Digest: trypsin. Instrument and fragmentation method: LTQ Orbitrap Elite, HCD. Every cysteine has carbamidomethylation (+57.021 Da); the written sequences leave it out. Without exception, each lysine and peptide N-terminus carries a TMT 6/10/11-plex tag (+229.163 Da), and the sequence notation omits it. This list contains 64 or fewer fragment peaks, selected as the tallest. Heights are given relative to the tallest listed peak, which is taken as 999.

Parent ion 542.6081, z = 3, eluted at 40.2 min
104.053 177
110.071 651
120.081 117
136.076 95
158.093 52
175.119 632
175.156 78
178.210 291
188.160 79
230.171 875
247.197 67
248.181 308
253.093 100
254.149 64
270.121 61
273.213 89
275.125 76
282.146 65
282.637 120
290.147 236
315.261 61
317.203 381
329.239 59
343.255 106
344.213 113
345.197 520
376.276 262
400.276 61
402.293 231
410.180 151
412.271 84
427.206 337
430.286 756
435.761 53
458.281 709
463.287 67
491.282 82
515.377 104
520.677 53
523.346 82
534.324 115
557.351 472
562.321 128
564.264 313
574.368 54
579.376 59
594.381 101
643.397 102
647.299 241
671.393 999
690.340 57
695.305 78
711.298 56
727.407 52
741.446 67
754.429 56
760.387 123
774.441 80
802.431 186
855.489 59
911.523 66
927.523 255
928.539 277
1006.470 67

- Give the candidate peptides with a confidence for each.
  DIVNMLM(+15.99)HHDR, strong

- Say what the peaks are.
  175.12 y1; 290.15 y2; 427.21 y3; 564.26 y4; 282.64 y4²⁺; 711.30 y5; 345.20 b1; 458.28 b2; 557.35 b3; 671.39 b4; 802.43 b5; 158.09 y1-NH3; 410.18 y3-NH3; 647.30 y5-CH4SO; 760.39 y6-CH4SO; 317.20 a1; 430.29 a2; 643.40 a4; 774.44 a5; 253.09 internal HD; 275.13 internal HH; 104.05 imm M; 110.07 imm H; 230.17 tag ion

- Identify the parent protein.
  Glycogen phosphorylase, muscle form (Pygm, Q9WUB3), residues 761 to 771; number of other genes with the same peptide: 1.